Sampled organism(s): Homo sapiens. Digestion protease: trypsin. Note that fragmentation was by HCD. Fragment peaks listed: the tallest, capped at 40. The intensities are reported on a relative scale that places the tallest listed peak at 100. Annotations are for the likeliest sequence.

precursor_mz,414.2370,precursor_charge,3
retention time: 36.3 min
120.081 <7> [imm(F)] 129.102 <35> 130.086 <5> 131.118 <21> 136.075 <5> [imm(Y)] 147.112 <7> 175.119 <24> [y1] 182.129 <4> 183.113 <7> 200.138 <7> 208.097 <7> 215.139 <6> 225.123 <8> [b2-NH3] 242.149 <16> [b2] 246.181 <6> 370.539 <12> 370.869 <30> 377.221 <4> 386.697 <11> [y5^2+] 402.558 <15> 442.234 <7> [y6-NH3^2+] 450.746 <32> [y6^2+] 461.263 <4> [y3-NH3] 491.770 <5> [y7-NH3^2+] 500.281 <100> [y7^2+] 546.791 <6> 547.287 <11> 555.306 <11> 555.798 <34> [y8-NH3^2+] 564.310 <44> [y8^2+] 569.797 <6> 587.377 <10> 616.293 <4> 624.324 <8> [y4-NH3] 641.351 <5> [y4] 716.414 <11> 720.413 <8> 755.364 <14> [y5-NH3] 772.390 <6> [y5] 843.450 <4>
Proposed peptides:
  LQVKMYFRR (very strong, 99%)
Molecular formula: C57H93N17O12S
Error: -1.5 ppm
Share of listed intensity explained: 58%
From protein: Interferon epsilon (IFNE, Q86WN2)
Neutral mass: 1239.689 Da
Order taken from the database: Y6-R8